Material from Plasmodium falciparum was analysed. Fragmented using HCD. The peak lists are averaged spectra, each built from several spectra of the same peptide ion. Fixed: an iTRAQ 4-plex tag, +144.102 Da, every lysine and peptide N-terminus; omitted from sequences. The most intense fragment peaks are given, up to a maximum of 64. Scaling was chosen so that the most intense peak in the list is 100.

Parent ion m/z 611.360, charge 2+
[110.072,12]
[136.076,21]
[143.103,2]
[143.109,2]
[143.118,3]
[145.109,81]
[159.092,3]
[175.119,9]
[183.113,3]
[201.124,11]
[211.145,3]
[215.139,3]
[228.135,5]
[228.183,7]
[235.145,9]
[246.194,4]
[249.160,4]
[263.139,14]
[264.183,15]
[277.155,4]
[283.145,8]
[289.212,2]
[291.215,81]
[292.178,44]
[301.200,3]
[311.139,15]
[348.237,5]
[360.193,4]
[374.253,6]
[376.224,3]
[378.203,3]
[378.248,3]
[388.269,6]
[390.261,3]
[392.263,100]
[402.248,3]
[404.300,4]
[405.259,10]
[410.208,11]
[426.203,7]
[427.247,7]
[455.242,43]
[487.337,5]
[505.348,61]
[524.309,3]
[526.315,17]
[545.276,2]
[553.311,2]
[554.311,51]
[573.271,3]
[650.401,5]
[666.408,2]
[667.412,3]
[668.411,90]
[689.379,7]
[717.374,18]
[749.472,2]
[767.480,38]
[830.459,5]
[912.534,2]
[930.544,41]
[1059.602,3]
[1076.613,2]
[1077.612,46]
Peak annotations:
* 136.076 = imm(Y)
* 145.109 = cleaved tag
* 215.139 = internal LT
* 235.145 = internal YV-CO
* 249.160 = internal YL-CO
* 263.139 = internal YV
* 264.183 = a1
* 277.155 = internal YL
* 291.215 = y1
* 292.178 = b1
* 360.193 = internal YLT-H2O
* 374.253 = y2-H2O
* 376.224 = internal VYL
* 378.203 = internal YLT
* 392.263 = y2
* 426.203 = internal YVY
* 427.247 = a2
* 455.242 = b2
* 487.337 = y3-H2O
* 505.348 = y3
* 526.315 = a3
* 554.311 = b3
* 650.401 = y4-H2O
* 668.411 = y4
* 689.379 = a4
* 717.374 = b4
* 749.472 = y5-H2O
* 767.480 = y5
* 830.459 = b5
* 912.534 = y6-H2O
* 930.544 = y6
Proposed peptides: {"FYVYLTK": "near certain"}
Modifications: only the fixed ones
Share of listed intensity explained: 80%
From protein: Cytoadherence-linked asexual protein 3.1 (CLAG3.1, O77310)
Protein positions: 566-572